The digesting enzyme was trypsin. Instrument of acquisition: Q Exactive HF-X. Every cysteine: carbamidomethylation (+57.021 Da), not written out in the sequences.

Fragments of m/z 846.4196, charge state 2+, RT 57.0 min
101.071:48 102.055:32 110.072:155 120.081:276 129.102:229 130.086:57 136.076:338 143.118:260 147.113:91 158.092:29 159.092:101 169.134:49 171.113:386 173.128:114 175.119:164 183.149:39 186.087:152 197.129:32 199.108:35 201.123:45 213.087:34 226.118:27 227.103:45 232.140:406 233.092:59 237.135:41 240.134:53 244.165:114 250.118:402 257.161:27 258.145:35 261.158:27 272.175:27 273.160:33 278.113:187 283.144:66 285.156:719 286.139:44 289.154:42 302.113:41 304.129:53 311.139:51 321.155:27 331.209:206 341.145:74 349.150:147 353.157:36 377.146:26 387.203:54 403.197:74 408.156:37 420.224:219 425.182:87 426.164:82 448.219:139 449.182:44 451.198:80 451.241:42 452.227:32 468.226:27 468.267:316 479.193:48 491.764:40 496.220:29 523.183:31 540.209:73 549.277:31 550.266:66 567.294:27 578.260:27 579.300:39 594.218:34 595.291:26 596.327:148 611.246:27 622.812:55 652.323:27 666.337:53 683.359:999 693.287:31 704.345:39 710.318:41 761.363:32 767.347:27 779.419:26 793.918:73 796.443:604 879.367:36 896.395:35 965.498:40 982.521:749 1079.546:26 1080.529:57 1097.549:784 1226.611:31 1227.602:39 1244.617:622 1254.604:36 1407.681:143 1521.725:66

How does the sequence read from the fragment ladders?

Precursor at m/z 846.4196 and 2+, hence neutral mass 1690.825 Da.

y fragments, read from the C-terminus, starting with one water and one proton (19.018):
y1 175.119: +156.101 = R
y2 232.140: +57.021 = G
y3 331.209: +99.069 = V
y4 468.267: +137.058 = H
y5 596.327: +128.060 = Q
y6 683.359: +87.032 = S
y7 796.443: +113.084 = L/I
y8 982.521: +186.078 = W
y9 1097.549: +115.028 = D
y10 1244.617: +147.068 = F
y11 1407.681: +163.064 = Y
y12 1521.725: +114.044 = N
End of the y ladder to MH+: 170.11 = tentatively A + V, or G + L/I, order unknown

The b ladder begins at 1.007 (a proton) and is read from the N-terminus:
b2 171.113: +170.106 = tentatively A + V, or G + L/I, order unknown
b3 285.156: +114.043 = N
b4 448.219: +163.063 = Y
b5 595.291: +147.072 = F
b6 710.318: +115.027 = D
b7 896.395: +186.077 = W

That gives [170.106]NYFDWLSQHVGR; these steps do not settle the rest. L stands for leucine or isoleucine, which have the same mass.

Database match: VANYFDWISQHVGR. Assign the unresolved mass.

- VA: calculated 170.106, observed 170.106
Peptide mass: 1690.822 Da (calculated).

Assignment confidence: 99%
Matched peaks: y1 at 175.119 | y2 at 232.140 | y3 at 331.209 | y4 at 468.267 | y5 at 596.327 | y6 at 683.359 | y7 at 796.443 | y8 at 982.521 | y8(2+) at 491.764 | y9 at 1097.549 | y9(2+) at 549.277 | y10 at 1244.617 | y10(2+) at 622.812 | y11 at 1407.681 | y11(2+) at 704.345 | y12 at 1521.725 | y12(2+) at 761.363 | b2 at 171.113 | b3 at 285.156 | b4 at 448.219 | b5 at 595.291 | b6 at 710.318 | b7 at 896.395 | y1-NH3 at 158.092 | y4-NH3 at 451.241 | y5-NH3 at 579.300 | y6-NH3 at 666.337 | y7-NH3 at 779.419 | y8-NH3 at 965.498 | y9-H2O at 1079.546 | y9-NH3 at 1080.529 | y10-H2O at 1226.611 | y10-NH3 at 1227.602 | b5-NH3 at 578.260 | b6-NH3 at 693.287 | b7-NH3 at 879.367 | a2 at 143.118 | a3 at 257.161 | a4 at 420.224 | a5 at 567.294 | IS-CO internal at 173.128 | AN internal at 186.087 | IS internal at 201.123 | HV internal at 237.135 | NY-CO internal at 250.118 | NY internal at 278.113 | YF-CO internal at 283.144 | DW internal at 302.113 | YF internal at 311.139 | ANY internal at 349.150 | SQH internal at 353.157 | WIS internal at 387.203 | NYF internal at 425.182 | YFD internal at 426.164 | FDW internal at 449.182 | SQHV internal at 452.227 | ANYF internal at 496.220 | NYFD internal at 540.209 | Q immonium at 101.071 | H immonium at 110.072 | F immonium at 120.081 | Y immonium at 136.076 | W immonium at 159.092